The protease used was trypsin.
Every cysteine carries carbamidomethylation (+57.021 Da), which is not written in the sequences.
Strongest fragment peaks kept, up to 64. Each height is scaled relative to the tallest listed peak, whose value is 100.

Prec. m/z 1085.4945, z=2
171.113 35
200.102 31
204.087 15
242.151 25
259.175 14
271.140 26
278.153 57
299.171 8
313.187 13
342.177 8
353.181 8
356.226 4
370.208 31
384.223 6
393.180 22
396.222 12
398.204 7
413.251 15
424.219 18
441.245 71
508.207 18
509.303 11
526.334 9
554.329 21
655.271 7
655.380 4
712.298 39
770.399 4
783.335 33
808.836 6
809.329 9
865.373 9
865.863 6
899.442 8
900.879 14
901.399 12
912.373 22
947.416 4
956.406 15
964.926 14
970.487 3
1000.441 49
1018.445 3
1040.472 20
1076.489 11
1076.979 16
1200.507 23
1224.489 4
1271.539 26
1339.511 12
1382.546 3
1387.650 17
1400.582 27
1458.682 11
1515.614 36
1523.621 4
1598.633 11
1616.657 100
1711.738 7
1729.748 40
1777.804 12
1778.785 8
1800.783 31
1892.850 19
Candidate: AVAQAITDEACKEAGFDDMK, high, 99%
Molecular formula: C90H144N24O34S2; Theoretical neutral mass: 2168.9718 Da; Explained intensity: 87%; Observed mass: 2168.974 Da; Residues the ladder does not order: A1-V2, M19-K20
Interpreted peaks: 278.15: y2 | 393.18: y3 | 508.21: y4 | 655.27: y5 | 712.30: y6 | 783.34: y7 | 912.37: y8 | 1040.47: y9 | 1200.51: y10 | 1271.54: y11 | 1400.58: y12 | 1515.61: y13 | 1616.66: y14 | 808.84: y14^2 | 1729.75: y15 | 865.37: y15^2 | 1800.78: y16 | 964.93: y17^2 | 1000.44: y18^2 | 171.11: b2 | 242.15: b3 | 370.21: b4 | 441.25: b5 | 554.33: b6 | 655.38: b7 | 770.40: b8 | 899.44: b9 | 970.49: b10 | 1387.65: b13 | 1458.68: b14 | 1777.80: b17 | 1892.85: b18 | 1598.63: y14-H2O | 1711.74: y15-H2O | 956.41: y17-NH3^2 | 353.18: b4-NH3 | 424.22: b5-NH3 | 413.25: a5 | 526.33: a6 | 1076.49: precursor-H2O^2 | 1076.98: precursor-NH3^2 | 200.10: internal-AQ | 271.14: internal-AQA | 299.17: internal-VAQ | 313.19: internal-QAI | 384.22: internal-AQAI